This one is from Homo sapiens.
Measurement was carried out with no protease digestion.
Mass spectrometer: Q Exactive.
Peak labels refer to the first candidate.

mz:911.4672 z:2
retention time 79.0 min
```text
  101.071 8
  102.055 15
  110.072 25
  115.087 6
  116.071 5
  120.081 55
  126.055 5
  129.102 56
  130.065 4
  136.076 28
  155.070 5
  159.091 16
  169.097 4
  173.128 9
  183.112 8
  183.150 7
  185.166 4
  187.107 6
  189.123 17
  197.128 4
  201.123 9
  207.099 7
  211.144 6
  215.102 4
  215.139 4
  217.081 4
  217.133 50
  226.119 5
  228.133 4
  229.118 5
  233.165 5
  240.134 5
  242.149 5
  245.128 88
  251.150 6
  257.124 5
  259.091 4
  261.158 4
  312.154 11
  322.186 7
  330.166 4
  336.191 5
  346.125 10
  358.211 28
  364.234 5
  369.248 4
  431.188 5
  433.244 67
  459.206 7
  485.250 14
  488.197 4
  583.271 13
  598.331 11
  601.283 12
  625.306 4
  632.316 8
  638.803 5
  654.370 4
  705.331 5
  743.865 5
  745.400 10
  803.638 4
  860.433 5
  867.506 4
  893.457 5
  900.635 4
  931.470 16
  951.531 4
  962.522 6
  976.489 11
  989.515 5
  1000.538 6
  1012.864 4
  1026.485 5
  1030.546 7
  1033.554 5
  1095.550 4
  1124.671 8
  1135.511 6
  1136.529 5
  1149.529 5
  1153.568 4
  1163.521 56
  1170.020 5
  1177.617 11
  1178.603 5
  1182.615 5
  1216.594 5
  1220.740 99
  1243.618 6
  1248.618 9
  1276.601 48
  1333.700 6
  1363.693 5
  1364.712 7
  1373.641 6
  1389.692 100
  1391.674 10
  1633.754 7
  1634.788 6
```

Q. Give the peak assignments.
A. 189.12 is y2+; 336.19 is y3+; 433.24 is y4+; 867.51 is y8+; 201.12 is b2+; 330.17 is b3+; 459.21 is b4+; 1163.52 is b9+; 1276.60 is b10+; 638.80 is b10++; 1389.69 is b11+; 743.87 is b12++; 183.11 is b2-H2O+; 312.15 is b3-H2O+; 173.13 is a2+; 322.19 is int. AHI; 346.13 is int. SEE; 358.21 is int. IPF; 364.23 is int. HII; 485.25 is int. YAHI; 102.06 is imm. E; 110.07 is imm. H; 120.08 is imm. F; 136.08 is imm. Y; 159.09 is imm. W

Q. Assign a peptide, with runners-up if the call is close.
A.
* LSEEWFYAHIIPFLG (confidence 0.99)

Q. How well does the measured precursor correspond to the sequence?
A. m/z (calc) = 911.4642; error = +3.3 ppm.

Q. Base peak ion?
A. The ion observed at m/z 1389.692 is b11+. It represents the first 11 residues (LSEEWFYAHII), charge 1+.